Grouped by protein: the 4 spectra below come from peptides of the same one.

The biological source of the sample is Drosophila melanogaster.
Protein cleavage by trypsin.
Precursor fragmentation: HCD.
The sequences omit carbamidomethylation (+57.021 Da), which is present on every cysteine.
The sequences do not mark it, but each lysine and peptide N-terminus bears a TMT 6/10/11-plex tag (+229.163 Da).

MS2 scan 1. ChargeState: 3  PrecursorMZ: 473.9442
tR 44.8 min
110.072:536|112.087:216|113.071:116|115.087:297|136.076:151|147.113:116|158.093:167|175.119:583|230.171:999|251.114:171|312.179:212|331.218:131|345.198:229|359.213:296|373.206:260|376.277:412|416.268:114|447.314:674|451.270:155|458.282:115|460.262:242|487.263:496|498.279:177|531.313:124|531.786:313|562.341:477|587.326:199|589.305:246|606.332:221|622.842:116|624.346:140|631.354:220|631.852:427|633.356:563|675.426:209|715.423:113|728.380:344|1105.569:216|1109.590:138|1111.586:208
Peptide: ETERIDAK
Posterior probability: 0.99
Marked peaks: {"112.087": "imm R-17", "230.171": "tag ion", "331.218": "a1", "359.213": "b1", "373.206": "b4^2", "376.277": "y1", "416.268": "y5^2", "447.314": "y2", "460.262": "b2", "487.263": "b6^2", "531.313": "y7^2", "562.341": "y3", "589.305": "b3", "675.426": "y4", "728.380": "b4-17"}

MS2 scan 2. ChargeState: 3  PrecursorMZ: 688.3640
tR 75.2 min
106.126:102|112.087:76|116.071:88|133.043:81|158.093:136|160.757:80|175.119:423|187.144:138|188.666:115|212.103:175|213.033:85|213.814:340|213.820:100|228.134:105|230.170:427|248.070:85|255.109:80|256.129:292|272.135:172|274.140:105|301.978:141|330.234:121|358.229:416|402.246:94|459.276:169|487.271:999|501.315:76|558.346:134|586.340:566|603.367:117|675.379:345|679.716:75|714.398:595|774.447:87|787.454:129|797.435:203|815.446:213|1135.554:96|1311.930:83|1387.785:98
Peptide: QEVQTLNSCVSSVINR
Posterior probability: 0.99
Marked peaks: {"112.087": "imm R-17", "133.043": "imm C(cam)", "158.093": "y1-17", "175.119": "y1", "228.134": "int VQ", "230.170": "tag ion", "248.070": "int SC", "256.129": "int VSS-18", "272.135": "y2-17", "274.140": "int VSS", "330.234": "a1", "358.229": "b1", "402.246": "y3", "459.276": "a2", "487.271": "b2", "501.315": "y4", "558.346": "a3", "586.340": "b3", "675.379": "y6", "714.398": "b4", "774.447": "y7", "787.454": "a5", "797.435": "b5-18", "815.446": "b5", "1135.554": "y10"}

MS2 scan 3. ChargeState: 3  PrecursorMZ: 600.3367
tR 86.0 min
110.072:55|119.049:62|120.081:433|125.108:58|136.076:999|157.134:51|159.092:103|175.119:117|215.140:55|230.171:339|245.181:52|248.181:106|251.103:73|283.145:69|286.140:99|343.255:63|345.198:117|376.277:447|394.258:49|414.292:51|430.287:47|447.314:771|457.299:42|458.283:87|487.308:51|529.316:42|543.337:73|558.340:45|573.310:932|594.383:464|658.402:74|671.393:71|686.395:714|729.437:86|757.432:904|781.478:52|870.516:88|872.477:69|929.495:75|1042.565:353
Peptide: DIDLALGDYFAK
Posterior probability: 0.99
Marked peaks: {"120.081": "imm F", "136.076": "imm Y", "230.171": "tag ion", "286.140": "int LGD", "345.198": "b1", "376.277": "y1", "430.287": "a2", "447.314": "y2", "458.283": "b2", "573.310": "b3", "594.383": "y3", "658.402": "a4", "686.395": "b4", "729.437": "a5", "757.432": "b5", "870.516": "b6", "872.477": "y5", "929.495": "y6", "1042.565": "b8"}

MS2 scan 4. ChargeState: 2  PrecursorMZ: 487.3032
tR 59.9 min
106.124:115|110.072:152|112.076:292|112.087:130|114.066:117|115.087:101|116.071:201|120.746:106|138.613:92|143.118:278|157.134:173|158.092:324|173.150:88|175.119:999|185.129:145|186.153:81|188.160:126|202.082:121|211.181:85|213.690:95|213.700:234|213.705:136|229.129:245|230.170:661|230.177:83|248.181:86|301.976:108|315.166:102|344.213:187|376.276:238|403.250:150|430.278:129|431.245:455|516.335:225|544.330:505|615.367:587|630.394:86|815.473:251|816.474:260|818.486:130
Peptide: NSIAIAR
Posterior probability: 0.99
Marked peaks: {"112.087": "imm R-17", "157.134": "int IA-28", "158.092": "y1-17", "175.119": "y1", "185.129": "int IA", "229.129": "y2-17", "230.170": "tag ion", "344.213": "b1", "403.250": "a2", "430.278": "y4", "431.245": "b2", "516.335": "a3", "544.330": "b3", "615.367": "b4", "630.394": "y6"}

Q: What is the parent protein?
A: Hsc70Cb, isoform G (Hsp110, M9MSL3).

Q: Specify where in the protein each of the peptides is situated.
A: DIDLALGDYFAK (232-243), ETERIDAK (607-614), NSIAIAR (701-707), QEVQTLNSCVSSVINR (767-782).

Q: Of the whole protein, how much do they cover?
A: Residue count: 43 covered of 836 total (5%).